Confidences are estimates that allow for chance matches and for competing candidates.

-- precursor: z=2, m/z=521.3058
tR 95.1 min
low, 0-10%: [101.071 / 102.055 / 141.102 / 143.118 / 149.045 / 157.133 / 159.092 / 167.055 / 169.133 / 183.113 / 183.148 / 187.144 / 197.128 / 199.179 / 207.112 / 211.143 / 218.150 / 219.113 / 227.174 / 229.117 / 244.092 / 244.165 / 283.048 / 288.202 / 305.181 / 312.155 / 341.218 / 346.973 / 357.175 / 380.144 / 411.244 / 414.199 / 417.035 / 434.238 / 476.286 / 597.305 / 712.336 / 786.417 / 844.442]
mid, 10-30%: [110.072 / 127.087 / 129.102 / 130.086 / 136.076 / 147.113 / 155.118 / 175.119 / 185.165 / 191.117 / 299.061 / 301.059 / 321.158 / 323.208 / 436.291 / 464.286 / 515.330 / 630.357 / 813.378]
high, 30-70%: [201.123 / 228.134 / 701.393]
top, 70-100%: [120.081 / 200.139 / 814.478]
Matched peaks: 175.119 y1, 199.179 int(LL-CO), 200.139 a2, 227.174 int(LL), 228.134 b2, 288.202 y2, 323.208 b3-H2O, 341.218 b3, 414.199 int(LADN), 464.286 y8++, 515.330 y4, 630.357 y5, 701.393 y6, 814.478 y7
Assignment: [+57.0215]-GLLADNLIR (prob. 75%) or another sequence or form (prob. 25%)

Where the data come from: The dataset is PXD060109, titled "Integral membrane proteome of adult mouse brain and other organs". Sample source (organism): Mus musculus. Experimental condition: genotype: wild type; material: bladder; extract: integral membrane fraction (carbonate-extracted); time: adult. Protease: trypsin.